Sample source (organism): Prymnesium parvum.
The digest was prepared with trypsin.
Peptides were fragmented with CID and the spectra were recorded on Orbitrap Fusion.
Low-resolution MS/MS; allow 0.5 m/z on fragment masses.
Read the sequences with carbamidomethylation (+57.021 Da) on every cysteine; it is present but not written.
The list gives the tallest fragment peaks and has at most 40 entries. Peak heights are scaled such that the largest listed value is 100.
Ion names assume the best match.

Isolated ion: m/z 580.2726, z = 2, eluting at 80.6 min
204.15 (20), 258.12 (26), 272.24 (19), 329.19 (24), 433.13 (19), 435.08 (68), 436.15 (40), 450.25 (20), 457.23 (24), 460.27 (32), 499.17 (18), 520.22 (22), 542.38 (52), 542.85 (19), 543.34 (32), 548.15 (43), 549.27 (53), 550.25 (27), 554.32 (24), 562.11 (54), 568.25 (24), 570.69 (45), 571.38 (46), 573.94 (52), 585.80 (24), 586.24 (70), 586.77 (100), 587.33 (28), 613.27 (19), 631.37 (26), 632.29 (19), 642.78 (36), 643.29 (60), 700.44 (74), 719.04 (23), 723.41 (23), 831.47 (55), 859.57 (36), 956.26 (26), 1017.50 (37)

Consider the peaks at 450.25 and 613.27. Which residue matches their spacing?
The gap comes to 163.02. The residue that fits is tyrosine (Y), residue mass 163.06.

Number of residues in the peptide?
The peptide is 11 residues long.

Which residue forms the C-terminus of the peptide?
K = lysine.

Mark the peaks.
204.15	y2
450.25	y4
613.27	y5
700.44	y6
831.47	y7
1017.50	y9
258.12	b3
329.19	b4
460.27	b5
571.38	prec-H2O++

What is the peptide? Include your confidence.
* AADAMSYFVGK (99%)